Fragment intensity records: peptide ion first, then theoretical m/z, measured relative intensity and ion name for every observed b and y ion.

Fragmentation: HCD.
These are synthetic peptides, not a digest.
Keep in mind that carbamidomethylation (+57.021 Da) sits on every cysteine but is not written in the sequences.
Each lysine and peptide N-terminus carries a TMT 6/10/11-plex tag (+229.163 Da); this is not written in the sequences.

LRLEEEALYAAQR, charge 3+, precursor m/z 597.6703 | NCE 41
(175.119; 86) <y1>
(250.181; 25) <b2(2+)>
(303.178; 11) <y2>
(304.661; 1) <y5(2+)>
(306.723; 2) <b3(2+)>
(343.254; 11) <b1>
(371.245; 23) <b4(2+)>
(374.215; 25) <y3>
(435.766; 24) <b5(2+)>
(445.252; 63) <y4>
(499.355; 4) <b2>
(500.287; 78) <b6(2+)>
(535.806; 100) <b7(2+)>
(592.348; 97) <b8(2+)>
(608.315; 91) <y5>
(612.439; 1) <b3>
(673.880; 40) <b9(2+)>
(709.398; 17) <b10(2+)>
(721.399; 38) <y6>
(724.878; 3) <y12(2+)>
(741.482; 5) <b4>
(744.917; 3) <b11(2+)>
(792.436; 38) <y7>
(870.525; 8) <b5>
(921.479; 20) <y8>
(999.567; 22) <b6>
(1050.521; 13) <y9>
(1070.604; 29) <b7>
(1179.564; 8) <y10>
(1183.688; 22) <b8>
(1292.648; 9) <y11>
(1346.752; 2) <b9>
(1417.789; 2) <b10>

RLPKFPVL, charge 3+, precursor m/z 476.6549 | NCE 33
(132.102; 63) <y1>
(193.639; 53) <b1(2+)>
(231.170; 17) <y2>
(250.181; 17) <b2(2+)>
(328.223; 100) <y3>
(386.271; 40) <b1>
(465.305; 10) <y6(2+)>
(475.292; 47) <y4>
(499.355; 10) <b2>
(521.847; 23) <y7(2+)>
(550.871; 83) <b5(2+)>
(599.397; 27) <b6(2+)>
(648.931; 53) <b7(2+)>
(929.602; 20) <y6>

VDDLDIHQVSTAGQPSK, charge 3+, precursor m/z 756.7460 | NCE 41
(329.239; 7) <b1>
(376.276; 18) <y1>
(444.266; 7) <b2>
(463.308; 7) <y2>
(519.277; 12) <b7(2+)>
(559.292; 21) <b3>
(560.361; 45) <y3>
(583.306; 12) <b8(2+)>
(632.840; 1) <b9(2+)>
(672.377; 7) <b4>
(688.419; 2) <y4>
(745.441; 7) <y5>
(787.404; 100) <b5>
(816.478; 5) <y6>
(900.488; 37) <b6>
(917.525; 3) <y7>
(1004.557; 5) <y8>
(1037.547; 3) <b7>
(1103.626; 2) <y9>

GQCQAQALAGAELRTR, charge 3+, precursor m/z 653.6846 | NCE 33
(175.119; 60) <y1>
(273.180; 100) <y4(2+)>
(401.730; 20) <y7(2+)>
(415.250; 40) <b2>
(437.249; 40) <y8(2+)>
(493.791; 20) <y9(2+)>
(529.309; 20) <y10(2+)>
(575.281; 20) <b3>
(703.339; 40) <b4>
(774.377; 40) <b5>
(802.453; 40) <y7>
(873.490; 20) <y8>
(973.472; 20) <b7>

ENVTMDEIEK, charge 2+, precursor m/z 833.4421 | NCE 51
(359.213; 100) <b1>
(376.276; 19) <y1>
(473.256; 95) <b2>
(505.318; 8) <y2>
(572.324; 22) <b3>
(618.402; 2) <y3>
(673.372; 10) <b4>
(804.412; 2) <b5>
(919.439; 12) <b6>

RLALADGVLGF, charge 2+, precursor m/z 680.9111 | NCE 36
(166.086; 35) <y1>
(223.108; 31) <y2>
(336.192; 7) <y3>
(377.760; 3) <b5(2+)>
(386.271; 12) <b1>
(435.274; 100) <b6(2+)>
(463.785; 92) <b7(2+)>
(492.282; 1) <y5>
(513.319; 92) <b8(2+)>
(569.861; 37) <b9(2+)>
(598.372; 24) <b10(2+)>
(683.477; 5) <b4>
(754.514; 6) <b5>
(869.541; 40) <b6>
(926.562; 79) <b7>
(1025.630; 67) <b8>
(1138.715; 9) <b9>
(1195.736; 6) <b10>

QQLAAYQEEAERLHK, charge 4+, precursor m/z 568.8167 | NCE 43
(257.171; 3) <y2(2+)>
(313.713; 1) <y3(2+)>
(358.229; 32) <b1>
(376.276; 34) <y1>
(391.764; 11) <y4(2+)>
(456.285; 5) <y5(2+)>
(486.287; 100) <b2>
(491.803; 20) <y6(2+)>
(513.335; 18) <y2>
(556.325; 24) <y7(2+)>
(599.371; 50) <b3>
(620.846; 34) <y8(2+)>
(626.419; 10) <y3>
(670.409; 53) <b4>
(684.875; 18) <y9(2+)>
(741.446; 35) <b5>
(766.407; 12) <y10(2+)>
(801.925; 7) <y11(2+)>
(837.444; 3) <y12(2+)>
(904.509; 3) <b6>

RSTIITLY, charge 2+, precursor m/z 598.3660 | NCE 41
(182.081; 61) <y1>
(295.165; 28) <y2>
(344.221; 53) <b4(2+)>
(386.271; 20) <b1>
(400.763; 68) <b5(2+)>
(451.287; 44) <b6(2+)>
(574.351; 33) <b3>
(687.435; 100) <b4>
(800.519; 45) <b5>
(901.567; 41) <b6>

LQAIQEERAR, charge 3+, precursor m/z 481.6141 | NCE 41
(175.119; 47) <y1>
(201.632; 16) <y3(2+)>
(246.156; 21) <y2>
(266.154; 30) <y4(2+)>
(343.254; 38) <b1>
(394.704; 3) <y6(2+)>
(402.257; 5) <y3>
(451.246; 4) <y7(2+)>
(471.313; 100) <b2>
(486.765; 7) <y8(2+)>
(531.300; 7) <y4>
(542.350; 88) <b3>
(550.794; 16) <y9(2+)>
(599.343; 7) <b8(2+)>
(655.434; 17) <b4>
(660.342; 6) <y5>
(783.493; 5) <b5>
(788.401; 8) <y6>
(901.485; 4) <y7>
(972.522; 6) <y8>
(1100.581; 2) <y9>

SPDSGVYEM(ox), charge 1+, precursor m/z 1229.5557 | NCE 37
(166.053; 4) <y1>
(295.096; 2) <y2>
(317.202; 76) <b1>
(414.255; 1) <b2>
(458.159; 2) <y3>
(529.282; 100) <b3>
(616.314; 25) <b4>
(673.335; 78) <b5>
(772.404; 53) <b6>
(913.361; 1) <y8>
(935.467; 27) <b7>
(1064.510; 15) <b8>

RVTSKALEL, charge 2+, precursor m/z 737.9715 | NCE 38
(386.271; 29) <b1>
(485.340; 3) <b2>
(515.842; 16) <b5(2+)>
(551.361; 40) <b6(2+)>
(586.387; 8) <b3>
(607.903; 43) <b7(2+)>
(672.424; 100) <b8(2+)>
(673.419; 49) <b4>
(802.524; 4) <y5>
(889.556; 5) <y6>
(990.603; 9) <y7>
(1030.677; 3) <b5>
(1089.672; 17) <y8>

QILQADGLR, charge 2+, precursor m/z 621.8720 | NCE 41
(175.119; 45) <y1>
(288.203; 2) <y2>
(345.224; 100) <y3>
(358.229; 52) <b1>
(460.251; 3) <y4>
(471.313; 37) <b2>
(531.289; 4) <y5>
(584.397; 27) <b3>
(659.347; 5) <y6>
(712.456; 16) <b4>
(772.431; 10) <y7>
(783.493; 4) <b5>
(885.515; 10) <y8>
(898.520; 15) <b6>
(955.541; 8) <b7>